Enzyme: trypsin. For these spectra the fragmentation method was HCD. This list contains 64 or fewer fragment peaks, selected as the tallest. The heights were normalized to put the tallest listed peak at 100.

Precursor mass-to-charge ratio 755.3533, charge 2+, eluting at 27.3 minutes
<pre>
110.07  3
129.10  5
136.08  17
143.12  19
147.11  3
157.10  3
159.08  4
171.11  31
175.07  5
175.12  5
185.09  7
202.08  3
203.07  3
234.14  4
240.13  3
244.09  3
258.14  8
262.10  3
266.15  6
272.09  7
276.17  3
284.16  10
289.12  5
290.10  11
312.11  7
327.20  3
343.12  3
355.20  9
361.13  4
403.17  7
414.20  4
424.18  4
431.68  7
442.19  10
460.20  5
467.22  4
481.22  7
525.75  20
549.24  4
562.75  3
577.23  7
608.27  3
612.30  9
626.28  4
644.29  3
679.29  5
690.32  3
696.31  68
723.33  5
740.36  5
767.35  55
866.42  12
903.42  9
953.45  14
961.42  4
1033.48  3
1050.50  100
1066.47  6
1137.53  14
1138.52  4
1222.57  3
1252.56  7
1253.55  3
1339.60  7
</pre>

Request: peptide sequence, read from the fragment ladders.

Precursor m/z = 755.3533, charge = 2+, neutral mass = 1508.692 Da.

y ions: C-terminus first, starting mass water plus a proton (19.018):
y1 175.12: +156.10 = R
y2 276.17: +101.05 = T
y(n) 696.31: +420.14 = residues not identified by this step
y(n) 767.35: +71.04 = A
y(n) 866.42: +99.07 = V
y(n) 953.45: +87.03 = S
y(n) 1050.50: +97.05 = P
y(n) 1137.53: +87.03 = S
y(n) 1252.56: +115.03 = perhaps D
y(n) 1339.60: +87.04 = S
Remaining mass between the last y ion and MH+: 170.10 = a gap consistent with A + V, or G + L/I

With a proton (1.007) as the starting point, the b ladder from the N-terminus reads:
b2 171.11: +170.10 = a gap consistent with A + V, or G + L/I
b3 258.14: +87.03 = S
b5 460.20: +202.06 = a gap consistent with A + M, or D + S
b7 644.29: +184.09 = a gap consistent with P + S

Putting the steps together: {170.10}S{115.03}SPSVA{420.14}TR. This is not a full sequence.

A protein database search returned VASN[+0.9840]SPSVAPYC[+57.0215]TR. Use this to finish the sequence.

170.10: VA, 170.106 by calculation
115.03: N[+0.9840], 115.027 by calculation
420.14: PYC[+57.0215], 420.147 by calculation
The whole peptide comes to 1508.693 Da, against 1508.692 measured.

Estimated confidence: secure
Peaks accounted for:
| m/z | ion |
|---|---|
| 136.08 | immonium Y |
| 143.12 | a2 |
| 157.10 | SP-CO internal |
| 159.08 | AS internal |
| 171.11 | b2 |
| 175.07 | SN[+0.9840]-CO internal |
| 175.12 | y1 |
| 185.09 | SP internal |
| 203.07 | SN[+0.9840] internal |
| 240.13 | b3-H2O |
| 258.14 | b3 |
| 266.15 | PSV-H2O internal |
| 272.09 | SN[+0.9840]S-H2O internal |
| 276.17 | y2 |
| 284.16 | PSV internal |
| 290.10 | SN[+0.9840]S internal |
| 355.20 | PSVA internal |
| 361.13 | ASN[+0.9840]S internal |
| 442.19 | b5-H2O |
| 460.20 | b5 |
| 525.75 | y9^2 |
| 626.28 | b7-H2O |
| 644.29 | b7 |
| 679.29 | y5-NH3 |
| 696.31 | y5 |
| 767.35 | y6 |
| 866.42 | y7 |
| 953.45 | y8 |
| 1033.48 | y9-NH3 |
| 1050.50 | y9 |
| 1137.53 | y10 |
| 1252.56 | y11 |
| 1339.60 | y12 |